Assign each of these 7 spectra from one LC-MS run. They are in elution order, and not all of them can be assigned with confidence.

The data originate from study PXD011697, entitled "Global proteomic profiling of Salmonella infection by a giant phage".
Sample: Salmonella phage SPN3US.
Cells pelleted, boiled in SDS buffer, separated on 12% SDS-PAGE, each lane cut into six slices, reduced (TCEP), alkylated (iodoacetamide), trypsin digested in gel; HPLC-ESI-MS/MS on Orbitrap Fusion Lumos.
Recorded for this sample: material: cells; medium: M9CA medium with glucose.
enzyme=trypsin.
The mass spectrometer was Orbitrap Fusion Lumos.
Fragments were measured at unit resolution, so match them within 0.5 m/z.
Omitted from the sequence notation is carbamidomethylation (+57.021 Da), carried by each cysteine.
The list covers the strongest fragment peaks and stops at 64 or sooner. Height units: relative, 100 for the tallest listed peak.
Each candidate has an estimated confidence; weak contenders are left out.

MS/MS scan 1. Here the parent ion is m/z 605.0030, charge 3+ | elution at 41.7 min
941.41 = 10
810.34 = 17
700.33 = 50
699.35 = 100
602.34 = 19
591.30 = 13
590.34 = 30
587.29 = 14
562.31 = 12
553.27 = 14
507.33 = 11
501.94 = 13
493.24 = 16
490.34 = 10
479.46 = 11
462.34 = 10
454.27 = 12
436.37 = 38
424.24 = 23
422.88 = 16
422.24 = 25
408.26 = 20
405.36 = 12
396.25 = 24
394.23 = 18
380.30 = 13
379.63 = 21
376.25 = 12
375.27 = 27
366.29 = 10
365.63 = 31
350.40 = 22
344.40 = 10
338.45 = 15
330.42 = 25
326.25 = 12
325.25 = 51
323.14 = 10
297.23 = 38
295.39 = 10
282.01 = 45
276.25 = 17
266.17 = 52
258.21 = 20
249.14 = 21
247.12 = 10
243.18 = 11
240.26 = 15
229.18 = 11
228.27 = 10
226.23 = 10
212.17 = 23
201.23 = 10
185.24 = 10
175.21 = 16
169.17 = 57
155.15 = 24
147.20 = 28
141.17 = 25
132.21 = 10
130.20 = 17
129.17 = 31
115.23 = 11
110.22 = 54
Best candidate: HQKPVPALNQ[Deamidated]PGGIVEK
Confidence: tentative, 60%
Competing matches: HQKPVPALN[Deamidated]QPGGIVEK, doubtful, 30%; HQKPVPALNQPGGIVEK with an M+1 precursor, doubtful, 5%
Fragment ions (best match): imm H = 110.22, y1-H2O = 129.17, y1 = 147.20, b2-NH3 = 249.14, y2-H2O = 258.21, b2 = 266.17, y2 = 276.25, b6^2 = 344.40, y7^2 = 350.40, a3 = 366.29, y3 = 375.27, b3 = 394.23, b8^2 = 436.37, b9^2 = 493.24, b5 = 590.34, b5 M+1 = 591.30, y6 = 602.34, y7 = 699.35, y7 M+1 = 700.33

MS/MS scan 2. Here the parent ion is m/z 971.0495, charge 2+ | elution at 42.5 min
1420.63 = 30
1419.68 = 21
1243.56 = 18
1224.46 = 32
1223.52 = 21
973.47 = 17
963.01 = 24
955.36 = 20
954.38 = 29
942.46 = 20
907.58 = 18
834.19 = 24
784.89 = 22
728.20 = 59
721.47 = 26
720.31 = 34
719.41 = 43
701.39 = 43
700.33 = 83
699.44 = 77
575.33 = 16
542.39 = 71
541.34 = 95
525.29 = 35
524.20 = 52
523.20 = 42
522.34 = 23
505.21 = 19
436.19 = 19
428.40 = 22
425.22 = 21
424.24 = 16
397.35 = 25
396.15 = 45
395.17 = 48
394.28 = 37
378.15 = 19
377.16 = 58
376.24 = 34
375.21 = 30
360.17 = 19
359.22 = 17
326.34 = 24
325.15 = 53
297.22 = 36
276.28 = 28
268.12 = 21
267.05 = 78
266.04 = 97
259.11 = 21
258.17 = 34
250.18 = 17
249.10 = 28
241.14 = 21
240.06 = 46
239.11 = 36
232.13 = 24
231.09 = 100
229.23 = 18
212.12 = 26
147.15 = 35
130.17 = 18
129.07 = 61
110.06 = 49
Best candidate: KHQKPVPALN[Deamidated]QPGGIVEK
Confidence: tentative, 45%
Competing matches: KHQKPVPALNQ[Deamidated]PGGIVEK, tentative, 40%
Same sequence; the site is what is uncertain.
Fragment ions (best match): imm H = 110.06, y1-H2O = 129.07, y1 = 147.15, b2-NH3 = 249.10, b2 = 266.04, y2 = 276.28, y3 = 375.21, b3-H2O = 376.24, b3-NH3 = 377.16, b3-NH3 M+1 = 378.15, b3 = 394.28, b4-NH3 = 505.21, b4 = 522.34, y7 = 699.44, b6-H2O = 700.33, b6-H2O M+1 = 701.39, y9 = 942.46, y12 = 1223.52, y14 = 1419.68

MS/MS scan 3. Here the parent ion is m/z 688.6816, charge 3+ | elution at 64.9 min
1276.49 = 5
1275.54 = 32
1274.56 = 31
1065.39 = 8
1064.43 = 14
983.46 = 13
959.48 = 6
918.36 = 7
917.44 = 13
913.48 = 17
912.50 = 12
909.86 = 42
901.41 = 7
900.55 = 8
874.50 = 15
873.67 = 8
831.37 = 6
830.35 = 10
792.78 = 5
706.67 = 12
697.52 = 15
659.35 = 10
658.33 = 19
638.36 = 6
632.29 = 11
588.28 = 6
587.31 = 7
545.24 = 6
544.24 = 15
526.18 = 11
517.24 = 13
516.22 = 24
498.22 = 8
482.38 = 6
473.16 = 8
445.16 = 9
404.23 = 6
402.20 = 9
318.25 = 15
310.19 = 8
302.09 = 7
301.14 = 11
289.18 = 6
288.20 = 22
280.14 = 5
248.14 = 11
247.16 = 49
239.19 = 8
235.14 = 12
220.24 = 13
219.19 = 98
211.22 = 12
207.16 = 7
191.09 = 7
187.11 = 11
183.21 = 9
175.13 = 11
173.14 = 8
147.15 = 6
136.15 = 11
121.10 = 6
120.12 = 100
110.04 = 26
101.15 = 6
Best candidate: VFAYATHPIFSGN[Deamidated]AANNLR
Confidence: leaning, 75%
Competing matches: VFAYATHPIFSGNAAN[Deamidated]NLR, doubtful, 15%; VFAYATHPIFSGNAANN[Deamidated]LR, doubtful, 5%
Same sequence; the site is what is uncertain.
Fragment ions (best match): imm H = 110.04, imm F = 120.12, imm Y = 136.15, y1 = 175.13, a2 = 219.19, b2 = 247.16, y2 = 288.20, b3 = 318.25, y3 = 402.20, y4-H2O = 498.22, y4 = 516.22, y5 = 587.31, y6 = 658.33, y6 M+1 = 659.35, y13-H2O^2 = 697.52, y13^2 = 706.67, y8 = 830.35, y8 M+1 = 831.37, y17-H2O^2 = 900.55, y17^2 = 909.86, y9 = 917.44, y9 M+1 = 918.36, y18^2 = 983.46, y10 = 1064.43, y10 M+1 = 1065.39, y12 = 1274.56

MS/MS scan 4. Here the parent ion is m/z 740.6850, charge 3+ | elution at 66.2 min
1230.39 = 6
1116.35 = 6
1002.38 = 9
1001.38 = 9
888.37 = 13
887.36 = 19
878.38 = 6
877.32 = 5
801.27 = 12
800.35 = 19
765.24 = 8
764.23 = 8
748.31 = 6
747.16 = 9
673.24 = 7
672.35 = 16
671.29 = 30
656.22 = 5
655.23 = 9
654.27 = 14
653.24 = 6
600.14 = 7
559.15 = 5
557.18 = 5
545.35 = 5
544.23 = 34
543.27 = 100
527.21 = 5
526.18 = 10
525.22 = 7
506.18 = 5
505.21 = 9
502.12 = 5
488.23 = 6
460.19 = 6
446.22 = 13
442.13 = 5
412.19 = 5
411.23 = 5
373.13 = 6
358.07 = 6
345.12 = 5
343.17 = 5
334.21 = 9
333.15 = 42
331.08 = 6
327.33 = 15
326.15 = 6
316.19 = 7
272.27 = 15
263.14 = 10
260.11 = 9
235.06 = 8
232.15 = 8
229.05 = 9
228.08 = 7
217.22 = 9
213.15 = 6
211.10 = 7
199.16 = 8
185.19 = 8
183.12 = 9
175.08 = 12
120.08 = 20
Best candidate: FDGNACVILNNN[Deamidated]SEQPIGTR
Confidence: tentative, 40%
Competing matches: FDGNACVILNN[Deamidated]NSEQPIGTR, doubtful, 35%; FDGNACVILN[Deamidated]NNSEQPIGTR, doubtful, 10%
Same sequence; the site is what is uncertain.
Fragment ions (best match): imm F = 120.08, y1 = 175.08, a2 = 235.06, b2 = 263.14, y5^2 = 272.27, y3-NH3 = 316.19, y3 = 333.15, y4 = 446.22, b5-NH3 = 488.23, b5 = 505.21, y5-H2O = 525.22, y5-NH3 = 526.18, y5 = 543.27, y5 M+1 = 544.23, y6-H2O = 653.24, y6-NH3 = 654.27, y6 = 671.29, b7-NH3 = 747.16, b7 = 764.23, y7 = 800.35, y7 M+1 = 801.27, b8 = 877.32, y8 = 887.36, y8 M+1 = 888.37, y10 = 1116.35, y11 = 1230.39

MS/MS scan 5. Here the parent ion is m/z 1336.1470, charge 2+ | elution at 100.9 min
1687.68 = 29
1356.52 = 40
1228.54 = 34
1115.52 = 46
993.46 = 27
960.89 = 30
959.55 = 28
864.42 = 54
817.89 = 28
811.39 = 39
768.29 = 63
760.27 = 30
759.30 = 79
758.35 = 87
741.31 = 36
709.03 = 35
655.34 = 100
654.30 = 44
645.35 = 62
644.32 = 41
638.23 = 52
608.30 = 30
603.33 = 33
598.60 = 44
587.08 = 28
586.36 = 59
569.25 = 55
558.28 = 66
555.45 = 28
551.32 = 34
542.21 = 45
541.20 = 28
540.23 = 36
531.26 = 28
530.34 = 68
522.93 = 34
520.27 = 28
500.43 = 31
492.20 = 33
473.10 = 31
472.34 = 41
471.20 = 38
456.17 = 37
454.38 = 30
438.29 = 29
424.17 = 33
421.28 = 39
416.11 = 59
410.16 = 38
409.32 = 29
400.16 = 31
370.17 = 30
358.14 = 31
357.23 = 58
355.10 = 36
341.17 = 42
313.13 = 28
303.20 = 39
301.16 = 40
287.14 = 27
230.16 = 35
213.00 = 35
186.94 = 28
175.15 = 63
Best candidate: NANDGISIAQTTEGALNEINNN[Deamidated]LQR
Confidence: doubtful, 35%
Competing matches: NANDGISIAQTTEGALN[Deamidated]EINNNLQR, doubtful, 20%; NANDGISIAQTTEGALNEINN[Deamidated]NLQR, doubtful, 15%; NANDGISIAQTTEGALNEIN[Deamidated]NNLQR, doubtful, 15%
Same sequence; the site is what is uncertain.
Fragment ions (best match): y1 = 175.15, y2 = 303.20, y4 = 531.26, a7 = 644.32, y5 = 645.35, b7-H2O = 654.30, y6-H2O = 741.31, y9 = 1115.52, y10 = 1228.54, y12 = 1356.52, y15 = 1687.68

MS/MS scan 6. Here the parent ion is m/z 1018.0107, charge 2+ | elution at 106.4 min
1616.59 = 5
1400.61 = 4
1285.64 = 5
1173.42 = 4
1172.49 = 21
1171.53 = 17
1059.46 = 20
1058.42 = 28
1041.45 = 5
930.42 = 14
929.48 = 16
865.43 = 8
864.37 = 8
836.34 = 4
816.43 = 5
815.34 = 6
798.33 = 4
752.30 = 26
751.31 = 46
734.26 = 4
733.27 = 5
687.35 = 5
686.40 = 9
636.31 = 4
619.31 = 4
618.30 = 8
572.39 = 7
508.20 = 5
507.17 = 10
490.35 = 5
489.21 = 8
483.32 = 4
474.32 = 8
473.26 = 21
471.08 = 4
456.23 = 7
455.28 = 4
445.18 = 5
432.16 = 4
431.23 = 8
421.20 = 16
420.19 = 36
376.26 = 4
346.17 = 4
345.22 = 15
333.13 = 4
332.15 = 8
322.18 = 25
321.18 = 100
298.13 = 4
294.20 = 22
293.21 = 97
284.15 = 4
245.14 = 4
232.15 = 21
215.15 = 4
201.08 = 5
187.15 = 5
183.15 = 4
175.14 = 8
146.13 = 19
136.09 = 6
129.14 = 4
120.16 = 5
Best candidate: [Delta:H(2)C(2)]-FFVSEDIIENENVQLGR
Confidence: fairly confident, 85%
Competing matches: nothing close
Modified residues: an acetaldehyde adduct on the N-terminus
Precursor mass error: +0.5 ppm
Intensity explained: 71%
Protein match: Putative major capsid protein (SPN3US_0075, G5DEG8)
Taxon: Salmonella phage
Order not shown by the fragments: F1-F2
Fragment ions: imm F = 120.16, a1 = 146.13, y1 = 175.14, y2-NH3 = 215.15, y2 = 232.15, a2 = 293.21, b2 = 321.18, y3 = 345.22, b3 = 420.19, y4-H2O = 455.28, y4 = 473.26, y4 M+1 = 474.32, b4-H2O = 489.21, b4 = 507.17, y5 = 572.39, b5-H2O = 618.30, b5 = 636.31, y6 = 686.40, y6 M+1 = 687.35, b6-H2O = 733.27, b6 = 751.31, b6 M+1 = 752.30, y7-NH3 = 798.33, y7 = 815.34, a7 = 836.34, b7 = 864.37, y8 = 929.48, y9-NH3 = 1041.45, y9 = 1058.42, y9 M+1 = 1059.46, y10 = 1171.53

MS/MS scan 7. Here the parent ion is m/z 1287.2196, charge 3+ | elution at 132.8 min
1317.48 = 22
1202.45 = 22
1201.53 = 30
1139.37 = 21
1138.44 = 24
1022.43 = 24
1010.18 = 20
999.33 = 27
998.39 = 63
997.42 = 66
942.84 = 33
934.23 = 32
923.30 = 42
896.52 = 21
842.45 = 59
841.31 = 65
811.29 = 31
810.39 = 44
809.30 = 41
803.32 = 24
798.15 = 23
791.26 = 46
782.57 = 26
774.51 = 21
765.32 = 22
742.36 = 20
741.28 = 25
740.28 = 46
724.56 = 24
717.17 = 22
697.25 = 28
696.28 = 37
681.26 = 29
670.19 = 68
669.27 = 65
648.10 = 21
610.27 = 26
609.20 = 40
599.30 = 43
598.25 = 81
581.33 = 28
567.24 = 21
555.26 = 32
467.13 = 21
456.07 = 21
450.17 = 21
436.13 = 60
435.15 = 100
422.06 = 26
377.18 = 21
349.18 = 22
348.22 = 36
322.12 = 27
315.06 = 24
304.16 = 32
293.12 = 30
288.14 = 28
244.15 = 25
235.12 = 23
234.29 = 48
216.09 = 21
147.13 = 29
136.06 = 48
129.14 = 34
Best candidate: NQDNHSINSQN[Deamidated]GDGVGYTMAYEFDGFGVTAAYSNSK
Confidence: doubtful, 30%
Competing matches: N[Deamidated]QDNHSINSQNGDGVGYTMAYEFDGFGVTAAYSNSK, doubtful, 20%; NQDNHSINSQNGDGVGYTMAYEFDGFGVTAAYSN[Deamidated]SK, doubtful, 15%; NQ[Deamidated]DNHSINSQNGDGVGYTMAYEFDGFGVTAAYSNSK, doubtful, 5%
Same sequence; the site is what is uncertain.
Fragment ions (best match): y1-H2O = 129.14, imm Y = 136.06, y1 = 147.13, y2-H2O = 216.09, y2 = 234.29, y3 = 348.22, y4 = 435.15, y5 = 598.25, b5 = 609.20, y6 = 669.27, b6 = 696.28, y7 = 740.28, y7 M+1 = 741.28, b15^2 or b7-H2O = 791.26, b7 = 809.30, y8 = 841.31, b8 = 923.30, b18-H2O^2 = 942.84, y10 = 997.42, b10 = 1138.44, b10 M+1 = 1139.37, y12 = 1201.53, y12 M+1 = 1202.45